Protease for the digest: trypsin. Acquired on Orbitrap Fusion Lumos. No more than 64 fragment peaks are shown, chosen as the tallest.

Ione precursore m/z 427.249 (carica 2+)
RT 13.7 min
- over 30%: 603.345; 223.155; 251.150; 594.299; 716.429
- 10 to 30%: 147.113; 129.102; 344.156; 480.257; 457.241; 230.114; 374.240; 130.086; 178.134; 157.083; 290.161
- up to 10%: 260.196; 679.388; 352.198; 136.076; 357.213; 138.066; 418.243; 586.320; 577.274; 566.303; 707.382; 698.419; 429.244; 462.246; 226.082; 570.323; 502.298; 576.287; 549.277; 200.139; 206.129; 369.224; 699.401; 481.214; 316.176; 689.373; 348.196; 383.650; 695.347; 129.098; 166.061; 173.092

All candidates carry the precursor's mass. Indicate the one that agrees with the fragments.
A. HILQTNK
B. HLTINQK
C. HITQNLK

The peptide is HITQNLK (C). b and y ions with a match: 5 for A, 8 for B and 11 for C.

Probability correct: 99%
Annotated peaks: y1 at 147.113 | y2 at 260.196 | y3 at 374.240 | y4 at 502.298 | y5 at 603.345 | y6 at 716.429 | b2 at 251.150 | b3 at 352.198 | b4 at 480.257 | b5 at 594.299 | b6 at 707.382 | y1-H2O at 129.102 | y1-NH3 at 130.086 | y3-NH3 at 357.213 | y5-NH3 at 586.320 | y6-H2O at 698.419 | y6-NH3 at 699.401 | b4-H2O at 462.246 | b5-H2O at 576.287 | b5-NH3 at 577.274 | b6-H2O at 689.373 | a2 at 223.155 | a5 at 566.303 | a6 at 679.388 | precursor-H2O^2 at 418.243 | TQ internal at 230.114 | TQN internal at 344.156 | ITQN internal at 457.241